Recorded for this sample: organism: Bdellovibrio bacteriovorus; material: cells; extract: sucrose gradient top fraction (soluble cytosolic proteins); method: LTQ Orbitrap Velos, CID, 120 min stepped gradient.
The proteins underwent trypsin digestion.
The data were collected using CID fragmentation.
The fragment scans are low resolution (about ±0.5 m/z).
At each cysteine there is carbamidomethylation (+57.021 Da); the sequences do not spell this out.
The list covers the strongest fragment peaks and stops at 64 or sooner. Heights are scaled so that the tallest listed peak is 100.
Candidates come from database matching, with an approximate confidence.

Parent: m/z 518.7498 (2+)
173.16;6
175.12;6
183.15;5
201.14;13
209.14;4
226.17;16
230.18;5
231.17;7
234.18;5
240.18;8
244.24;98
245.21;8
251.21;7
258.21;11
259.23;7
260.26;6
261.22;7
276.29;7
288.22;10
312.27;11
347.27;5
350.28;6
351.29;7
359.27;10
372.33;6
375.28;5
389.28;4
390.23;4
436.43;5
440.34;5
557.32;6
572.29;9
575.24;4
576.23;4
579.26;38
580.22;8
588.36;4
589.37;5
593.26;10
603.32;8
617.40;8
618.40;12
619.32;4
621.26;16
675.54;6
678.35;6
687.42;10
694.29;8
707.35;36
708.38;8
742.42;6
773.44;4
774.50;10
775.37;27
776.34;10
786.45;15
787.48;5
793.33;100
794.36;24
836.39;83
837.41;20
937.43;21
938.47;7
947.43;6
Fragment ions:
  173.16 a(2)
  183.15 b(2)-H2O
  201.14 b(2)
  226.17 y(2)-H2O
  244.24 y(2)
  312.27 b(3)-H2O
  359.27 y(3)
  579.26 y(5)
  580.22 y(5) isotope
  593.26 a(5)
  603.32 b(5)-H2O
  621.26 b(5)
  678.35 b(6)
  707.35 y(6)
  708.38 y(6) isotope
  775.37 b(7)-H2O
  793.33 b(7)
  794.36 b(7) isotope
  836.39 y(7)
  837.41 y(7) isotope
  937.43 y(8)
  938.47 y(8) isotope
Peptide call: VTEQYGDPK, very high
Molecular formula: C45H69N11O17
Theoretical neutral mass: 1035.4873 Da
Matched intensity: 67%
Bond coverage: 7 of 8
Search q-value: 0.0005
Species: Bdellovibrio bacteriovorus
Measured neutral mass: 1035.485 Da
Order not fixed by the main ion series: P8-K9